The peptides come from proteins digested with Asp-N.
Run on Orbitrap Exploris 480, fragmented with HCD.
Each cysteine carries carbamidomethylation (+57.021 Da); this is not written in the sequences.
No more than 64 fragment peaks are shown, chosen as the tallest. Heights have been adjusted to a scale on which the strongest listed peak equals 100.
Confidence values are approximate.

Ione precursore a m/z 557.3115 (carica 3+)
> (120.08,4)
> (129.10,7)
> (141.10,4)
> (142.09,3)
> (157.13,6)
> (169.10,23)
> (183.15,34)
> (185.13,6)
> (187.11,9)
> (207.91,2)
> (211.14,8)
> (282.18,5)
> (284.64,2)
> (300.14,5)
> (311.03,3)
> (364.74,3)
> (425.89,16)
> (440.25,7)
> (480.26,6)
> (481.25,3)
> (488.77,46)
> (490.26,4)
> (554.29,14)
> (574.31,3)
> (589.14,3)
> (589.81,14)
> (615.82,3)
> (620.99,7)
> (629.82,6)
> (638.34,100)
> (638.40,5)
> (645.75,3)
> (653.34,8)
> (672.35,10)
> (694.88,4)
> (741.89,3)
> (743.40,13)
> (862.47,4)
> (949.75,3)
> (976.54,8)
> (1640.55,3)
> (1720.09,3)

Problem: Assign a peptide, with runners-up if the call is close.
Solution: {"LAPLPAMPPPPERRQ": "99%"}

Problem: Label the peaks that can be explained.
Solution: y11 2+ = 638.34, y8 2+ = 488.77, int(PL-CO) = 183.15, int(AP) = 169.10, y10 2+ = 589.81, y9 2+ = 554.29, y13 2+ = 743.40, y8 = 976.54, int(PL) = 211.14, y7 2+ = 440.25, y8-NH3 2+ = 480.26, y11-NH3 2+ = 629.82, a2 = 157.13, b2 = 185.13, int(PAM) = 300.14, b3 = 282.18, int(AP-CO) = 141.10, y12 2+ = 694.88

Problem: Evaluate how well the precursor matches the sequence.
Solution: Using the theoretical m/z of 557.3117, one obtains an error of -0.4 ppm.

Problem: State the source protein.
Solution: Ataxin-2-like protein (LOC113495904, A0A7E5VQT9), residues 321 to 335.

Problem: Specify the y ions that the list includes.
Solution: y7, y8, y9, y10, y11, y12 and y13.

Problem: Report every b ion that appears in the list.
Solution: b2 and b3.